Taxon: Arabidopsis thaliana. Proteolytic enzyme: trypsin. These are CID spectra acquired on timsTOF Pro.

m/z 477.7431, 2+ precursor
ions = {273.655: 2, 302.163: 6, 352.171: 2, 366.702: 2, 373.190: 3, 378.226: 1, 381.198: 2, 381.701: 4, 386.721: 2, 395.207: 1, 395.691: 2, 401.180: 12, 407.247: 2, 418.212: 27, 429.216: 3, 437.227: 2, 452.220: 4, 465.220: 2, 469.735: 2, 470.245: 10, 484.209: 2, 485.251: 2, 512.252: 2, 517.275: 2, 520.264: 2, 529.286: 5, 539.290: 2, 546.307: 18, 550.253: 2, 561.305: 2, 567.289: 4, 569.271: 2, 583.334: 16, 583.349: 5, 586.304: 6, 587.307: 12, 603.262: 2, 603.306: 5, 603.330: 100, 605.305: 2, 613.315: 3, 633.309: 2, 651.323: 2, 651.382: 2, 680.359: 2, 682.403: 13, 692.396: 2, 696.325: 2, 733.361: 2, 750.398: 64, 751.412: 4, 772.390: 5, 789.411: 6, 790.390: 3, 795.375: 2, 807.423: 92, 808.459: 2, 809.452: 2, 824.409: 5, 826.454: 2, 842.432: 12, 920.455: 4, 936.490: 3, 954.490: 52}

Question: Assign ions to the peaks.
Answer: y_4++ = 273.655 | b_3 = 352.171 | y_6-H2O++ = 366.702 | y_7-H2O++ = 395.207 | y_3-NH3 = 401.180 | y_3 = 418.212 | GKNE internal = 429.216 | b_5-NH3 = 520.264 | y_4-NH3 = 529.286 | y_4 = 546.307 | y_5-NH3 = 586.304 | y_5 = 603.330 | y_6 = 750.398 | y_7-H2O = 789.411 | y_7-NH3 = 790.390 | y_7 = 807.423 | precursor = 954.490

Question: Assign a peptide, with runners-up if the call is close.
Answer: FGFGKNER
Certainty: secure

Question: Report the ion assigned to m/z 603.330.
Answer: At m/z 603.330: y_5, corresponding to the last 5 residues (GKNER), charge 1+.

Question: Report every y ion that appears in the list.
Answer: y3, y4, y5, y6 and y7.

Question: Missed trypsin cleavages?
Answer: The peptide has 1, after K5.

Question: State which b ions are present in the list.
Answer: b3.